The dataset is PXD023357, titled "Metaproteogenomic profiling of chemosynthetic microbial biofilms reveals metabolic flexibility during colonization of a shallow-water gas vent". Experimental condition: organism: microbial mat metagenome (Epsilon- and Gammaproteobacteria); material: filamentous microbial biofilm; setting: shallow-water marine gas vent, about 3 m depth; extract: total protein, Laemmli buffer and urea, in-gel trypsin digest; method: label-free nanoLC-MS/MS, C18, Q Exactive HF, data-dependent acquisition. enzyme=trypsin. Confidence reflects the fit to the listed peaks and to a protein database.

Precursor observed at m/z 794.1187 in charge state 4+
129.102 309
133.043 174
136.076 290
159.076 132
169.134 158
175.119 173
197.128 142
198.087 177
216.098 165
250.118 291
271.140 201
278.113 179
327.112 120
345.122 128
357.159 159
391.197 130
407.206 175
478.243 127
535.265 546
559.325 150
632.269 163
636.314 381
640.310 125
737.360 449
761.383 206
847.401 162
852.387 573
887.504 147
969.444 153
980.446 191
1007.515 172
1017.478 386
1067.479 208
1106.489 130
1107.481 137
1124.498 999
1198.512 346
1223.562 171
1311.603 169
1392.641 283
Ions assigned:
175.12	y1
407.21	y3
478.24	y4
535.27	y5
636.31	y6
737.36	y7
852.39	y8
980.45	y9
1067.48	y10
1124.50	y11
1223.56	y12
159.08	b2
216.10	b3
632.27	b7
1392.64	b14
1106.49	y11-18
1107.48	y11-17
198.09	b3-18
169.13	internal PV-28
197.13	internal PV
357.16	internal PVC[Carbamidomethyl]
133.04	Imm-C(cam)
136.08	Imm-Y
ID: ASGMEGVKPGVYSEPVC[Carbamidomethyl]TTVGSQDTTGAMTR
Match confidence: near certain, 99%
Runners-up: -
Formula: C130H213N37O49S3; Error: -0.6 ppm; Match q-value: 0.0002; Precursor neutral mass: 3172.446 Da; Residues the ladder does not order: A1-S2, M4-V7, K8-E14, P15-T19, M29-T30